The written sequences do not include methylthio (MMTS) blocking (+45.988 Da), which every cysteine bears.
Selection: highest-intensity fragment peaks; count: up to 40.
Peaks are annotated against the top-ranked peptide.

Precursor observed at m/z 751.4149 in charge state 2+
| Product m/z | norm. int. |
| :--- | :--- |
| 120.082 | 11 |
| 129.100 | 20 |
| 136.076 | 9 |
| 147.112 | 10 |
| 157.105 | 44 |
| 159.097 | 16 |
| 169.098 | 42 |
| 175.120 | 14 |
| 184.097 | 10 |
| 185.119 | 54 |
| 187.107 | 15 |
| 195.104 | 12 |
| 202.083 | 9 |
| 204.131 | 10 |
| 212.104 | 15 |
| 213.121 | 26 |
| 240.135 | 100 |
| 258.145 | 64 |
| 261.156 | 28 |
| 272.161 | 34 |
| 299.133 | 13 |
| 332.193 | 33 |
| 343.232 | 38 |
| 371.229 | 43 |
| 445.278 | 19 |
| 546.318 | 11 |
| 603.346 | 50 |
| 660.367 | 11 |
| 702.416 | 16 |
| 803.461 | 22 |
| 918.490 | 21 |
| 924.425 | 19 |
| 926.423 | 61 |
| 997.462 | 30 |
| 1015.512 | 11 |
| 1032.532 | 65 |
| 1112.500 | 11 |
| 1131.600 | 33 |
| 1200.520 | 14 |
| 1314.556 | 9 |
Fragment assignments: 147.112 [y1]; 204.131 [y2]; 261.156 [y3]; 332.193 [y4]; 445.278 [y5]; 546.318 [y6]; 603.346 [y7]; 702.416 [y8]; 803.461 [y9]; 918.490 [y10]; 1032.532 [y11]; 1131.600 [y12]; 187.107 [b2]; 258.145 [b3]; 371.229 [b4]; 1015.512 [y11-NH3]; 169.098 [b2-H2O]; 240.135 [b3-H2O]; 343.232 [a4]; 272.161 [internal SAL]
Match: VSALVNDTVGTLAGGK
Estimated confidence: very strong, 99%
Calculated monoisotopic mass: 1500.8148 Da | Mass error: +0.3 ppm | Intensity explained: 62% | Precursor neutral mass: 1500.815 Da

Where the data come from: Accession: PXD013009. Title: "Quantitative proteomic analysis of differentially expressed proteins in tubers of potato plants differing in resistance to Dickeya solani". Sample from Solanum tuberosum. Sample details: material: tuber tissue. Enzyme used for proteolysis: trypsin. The data come from Q Exactive.